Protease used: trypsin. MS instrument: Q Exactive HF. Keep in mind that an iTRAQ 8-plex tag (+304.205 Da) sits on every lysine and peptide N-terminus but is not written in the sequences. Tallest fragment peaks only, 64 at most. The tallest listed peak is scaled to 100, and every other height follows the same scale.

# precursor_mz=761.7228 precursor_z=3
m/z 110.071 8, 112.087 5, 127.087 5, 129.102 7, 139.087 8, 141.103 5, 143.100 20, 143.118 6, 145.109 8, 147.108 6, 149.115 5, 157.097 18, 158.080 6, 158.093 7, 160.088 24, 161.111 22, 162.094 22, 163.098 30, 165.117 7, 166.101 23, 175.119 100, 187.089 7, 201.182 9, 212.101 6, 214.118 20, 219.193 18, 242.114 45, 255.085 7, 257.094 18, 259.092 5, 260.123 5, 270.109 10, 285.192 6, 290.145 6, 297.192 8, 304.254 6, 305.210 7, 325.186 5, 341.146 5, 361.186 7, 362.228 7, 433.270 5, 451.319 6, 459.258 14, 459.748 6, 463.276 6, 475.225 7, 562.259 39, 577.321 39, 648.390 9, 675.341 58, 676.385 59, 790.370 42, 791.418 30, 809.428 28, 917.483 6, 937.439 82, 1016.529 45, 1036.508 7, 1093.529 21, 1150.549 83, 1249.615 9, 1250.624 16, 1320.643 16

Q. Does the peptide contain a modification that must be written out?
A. No, none.

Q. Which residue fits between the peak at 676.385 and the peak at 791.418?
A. gap=115.033; residue=aspartate (D); residue mass=115.027

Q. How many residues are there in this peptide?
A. 21 residues long.

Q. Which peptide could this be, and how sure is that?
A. {"GTGGVDTAAVGGVFDISNADR": "firm"}

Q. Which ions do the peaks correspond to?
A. 112.087 is Imm-R-NH3 | 129.102 is GV-CO internal | 157.097 is GV internal | 158.093 is y1-NH3 | 175.119 is y1 | 214.118 is GGV internal | 290.145 is y2 | 305.210 is whole tag | 361.186 is y3 | 362.228 is b1 | 463.276 is b2 | 475.225 is y4 | 562.259 is y5 | 577.321 is b4 | 675.341 is y6 | 676.385 is b5 | 790.370 is y7 | 791.418 is b6 | 937.439 is y8 | 1016.529 is b9-H2O | 1036.508 is y9 | 1093.529 is y10 | 1150.549 is y11 | 1249.615 is y12 | 1320.643 is y13

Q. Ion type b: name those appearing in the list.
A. b1, b2, b4, b5 and b6.

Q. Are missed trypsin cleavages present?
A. Missed cleavages: none.